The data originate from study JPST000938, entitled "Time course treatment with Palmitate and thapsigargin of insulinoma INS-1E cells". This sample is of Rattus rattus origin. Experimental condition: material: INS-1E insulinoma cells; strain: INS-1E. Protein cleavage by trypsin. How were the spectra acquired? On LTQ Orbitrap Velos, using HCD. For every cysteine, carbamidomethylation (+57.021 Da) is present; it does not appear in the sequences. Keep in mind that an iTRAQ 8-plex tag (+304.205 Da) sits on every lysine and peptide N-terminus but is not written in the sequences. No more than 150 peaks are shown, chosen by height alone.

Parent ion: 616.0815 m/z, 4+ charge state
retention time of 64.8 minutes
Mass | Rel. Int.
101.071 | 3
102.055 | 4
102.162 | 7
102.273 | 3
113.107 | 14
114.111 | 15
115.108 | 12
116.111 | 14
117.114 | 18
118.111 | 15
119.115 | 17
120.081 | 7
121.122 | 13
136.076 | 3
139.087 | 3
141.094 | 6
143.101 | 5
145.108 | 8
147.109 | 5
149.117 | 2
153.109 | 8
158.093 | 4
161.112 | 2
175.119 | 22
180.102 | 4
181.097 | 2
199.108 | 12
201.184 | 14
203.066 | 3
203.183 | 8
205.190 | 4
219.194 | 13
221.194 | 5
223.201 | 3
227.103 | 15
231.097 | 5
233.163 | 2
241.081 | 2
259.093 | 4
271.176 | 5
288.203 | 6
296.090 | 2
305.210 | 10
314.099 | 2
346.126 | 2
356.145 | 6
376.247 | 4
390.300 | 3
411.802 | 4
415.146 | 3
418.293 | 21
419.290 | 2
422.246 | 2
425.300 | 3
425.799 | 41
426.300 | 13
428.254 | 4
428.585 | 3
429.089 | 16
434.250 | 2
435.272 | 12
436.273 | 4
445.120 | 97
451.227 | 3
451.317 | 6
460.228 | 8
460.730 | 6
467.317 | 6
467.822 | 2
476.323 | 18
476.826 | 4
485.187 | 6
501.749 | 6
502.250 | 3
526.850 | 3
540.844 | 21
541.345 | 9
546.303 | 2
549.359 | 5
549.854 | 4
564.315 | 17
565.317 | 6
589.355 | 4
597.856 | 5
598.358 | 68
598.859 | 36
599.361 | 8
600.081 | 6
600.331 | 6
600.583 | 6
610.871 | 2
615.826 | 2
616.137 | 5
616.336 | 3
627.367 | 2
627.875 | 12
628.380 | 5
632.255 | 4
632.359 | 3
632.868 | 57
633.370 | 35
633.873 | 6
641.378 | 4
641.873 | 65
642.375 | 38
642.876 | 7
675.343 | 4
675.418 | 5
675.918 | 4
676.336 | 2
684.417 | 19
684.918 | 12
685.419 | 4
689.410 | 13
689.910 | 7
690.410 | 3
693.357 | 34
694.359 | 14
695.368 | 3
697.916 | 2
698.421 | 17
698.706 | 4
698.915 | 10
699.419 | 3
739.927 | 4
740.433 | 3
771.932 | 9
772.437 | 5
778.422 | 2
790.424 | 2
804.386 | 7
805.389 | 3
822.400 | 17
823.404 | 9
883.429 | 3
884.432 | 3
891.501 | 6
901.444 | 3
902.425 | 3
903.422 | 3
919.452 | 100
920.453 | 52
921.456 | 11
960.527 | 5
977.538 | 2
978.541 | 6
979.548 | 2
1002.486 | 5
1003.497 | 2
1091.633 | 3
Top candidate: LKTEDSLM(ox)PEEEFLR (0.99)
Modifications: oxidation on M8; Precursor mass error: -2.5 ppm; Backbone bonds with an ion: 14 of 14; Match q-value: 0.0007; From protein: Splicing factor 3A subunit 1 (Sf3a1, D3ZQM0); Position in protein: 683-697; Observed mass: 2460.297 Da
Peak assignments: 102.06 [imm E]; 113.11 [tag reporter]; 114.11 [tag reporter]; 115.11 [tag reporter]; 116.11 [tag reporter]; 117.11 [tag reporter]; 118.11 [tag reporter]; 119.12 [tag reporter]; 121.12 [tag reporter]; 158.09 [y1-NH3+]; 175.12 [y1+]; 199.11 [int. PE-CO]; 203.07 [int. DS]; 227.10 [int. PE]; 231.10 [int. TE]; 241.08 [int. EE-H2O]; 259.09 [int. EE]; 271.18 [y2-NH3+]; 288.20 [y2+]; 305.21 [tag ion]; 346.13 [int. TED]; 356.15 [int. PEE]; 390.30 [a1+]; 418.29 [b1+]; 419.29 [b1+ iso1]; 425.80 [b2++]; 426.30 [b2++ iso1]; 435.27 [y3+]; 436.27 [y3+ iso1]; 451.23 [y7-H2O++]; 460.23 [y7++]; 460.73 [y7++ iso1]; 467.32 [b3-H2O++]; 467.82 [b3-H2O++ iso1]; 476.32 [b3++]; 476.83 [b3++ iso1]; 485.19 [int. PEEE]; 540.84 [b4++]; 541.35 [b4++ iso1]; 546.30 [y4-H2O+]; 564.32 [y4+]; 565.32 [y4+ iso1]; 589.36 [b5-H2O++]; 598.36 [b5++]; 598.86 [b5++ iso1]; 599.36 [b5++ iso2]; 600.08 [prec-CH4SO++++]; 600.33 [prec-CH4SO++++ iso1]; 600.58 [prec-CH4SO++++ iso2]; 632.26 [int. PEEEF]; 632.87 [b6-H2O++]; 633.37 [b6-H2O++ iso1]; 633.87 [b6-H2O++ iso2]; 641.87 [b6++]; 642.38 [b6++ iso1]; 642.88 [b6++ iso2]; 675.34 [y5-H2O+]; 676.34 [y5-NH3+]; 689.41 [b7-H2O++]; 689.91 [b7-H2O++ iso1]; 690.41 [b7-H2O++ iso2]; 693.36 [y5+]; 694.36 [y5+ iso1]; 695.37 [y5+ iso2]; 698.42 [b7++]; 698.92 [b7++ iso1]; 699.42 [b7++ iso2]; 771.93 [b8++]; 772.44 [b8++ iso1]; 778.42 [int. KTED]; 804.39 [y6-H2O+]; 805.39 [y6-H2O+ iso1]; 822.40 [y6+]; 823.40 [y6+ iso1]; 901.44 [y7-H2O+]; 902.43 [y7-NH3+]; 903.42 [y7-NH3+ iso1]; 919.45 [y7+]; 920.45 [y7+ iso1]; 921.46 [y7+ iso2]; 1002.49 [y8-CH4SO+]; 1003.50 [y8-CH4SO+ iso1]